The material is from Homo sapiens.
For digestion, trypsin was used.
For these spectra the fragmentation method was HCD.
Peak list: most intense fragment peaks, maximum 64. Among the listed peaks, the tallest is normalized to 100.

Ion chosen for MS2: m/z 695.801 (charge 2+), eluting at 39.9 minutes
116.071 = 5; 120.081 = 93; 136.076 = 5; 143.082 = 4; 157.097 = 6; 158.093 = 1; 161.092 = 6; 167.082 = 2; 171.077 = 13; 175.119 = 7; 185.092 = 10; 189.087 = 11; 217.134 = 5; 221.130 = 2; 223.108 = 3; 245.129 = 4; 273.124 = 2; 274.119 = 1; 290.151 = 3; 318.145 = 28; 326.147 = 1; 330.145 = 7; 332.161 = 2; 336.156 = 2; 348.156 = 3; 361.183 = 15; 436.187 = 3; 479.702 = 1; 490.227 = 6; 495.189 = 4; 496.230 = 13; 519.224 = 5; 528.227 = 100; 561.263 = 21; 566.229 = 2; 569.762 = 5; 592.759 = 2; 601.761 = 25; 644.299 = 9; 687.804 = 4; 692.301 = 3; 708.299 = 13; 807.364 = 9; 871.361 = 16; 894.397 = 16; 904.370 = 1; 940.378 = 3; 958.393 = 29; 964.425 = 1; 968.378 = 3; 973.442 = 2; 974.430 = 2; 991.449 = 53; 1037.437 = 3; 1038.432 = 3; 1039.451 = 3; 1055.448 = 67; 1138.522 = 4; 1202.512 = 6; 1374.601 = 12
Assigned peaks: 120.08: immonium F, 136.08: immonium Y, 157.10: int(PS-CO), 158.09: y1-NH3, 161.09: a2, 167.08: int(PS-H2O), 171.08: b2-H2O, 175.12: y1, 185.09: int(PS), 189.09: b2, 217.13: int(FP-CO), 245.13: int(FP), 318.15: b3-H2O, 330.15: int(PSY-H2O), 332.16: int(FPS), 336.16: b3, 348.16: int(PSY), 361.18: y3, 436.19: y7(2+), 479.70: y8(2+), 490.23: y4, 495.19: int(PSYM(ox)), 496.23: y9-CH4SO(2+), 519.22: y9-H2O(2+), 528.23: y9(2+), 561.26: y5, 566.23: int(PSYM(ox)A), 569.76: y10-CH4SO(2+), 592.76: y10-H2O(2+), 601.76: y10(2+), 644.30: y6-CH4SO, 708.30: y6, 807.36: y7-CH4SO, 871.36: y7, 894.40: y8-CH4SO, 940.38: y8-H2O, 958.39: y8, 991.45: y9-CH4SO, 1037.44: y9-H2O, 1038.43: y9-H2O 13C, 1055.45: y9, 1138.52: y10-CH4SO, 1202.51: y10
Candidates:
1) STFPSYM(ox)AEGER (confidence 99%)
Elemental formula: C59H87N15O22S
Calculated monoisotopic mass: 1389.5871 Da
Share of listed intensity explained: 92%
Source protein: Outer dynein arm-docking complex subunit 4 (ODAD4, Q96NG3)
Protein positions: 11-22
Measured neutral mass: 1389.587 Da
Residues the ladder does not order: S1-T2, G10-E11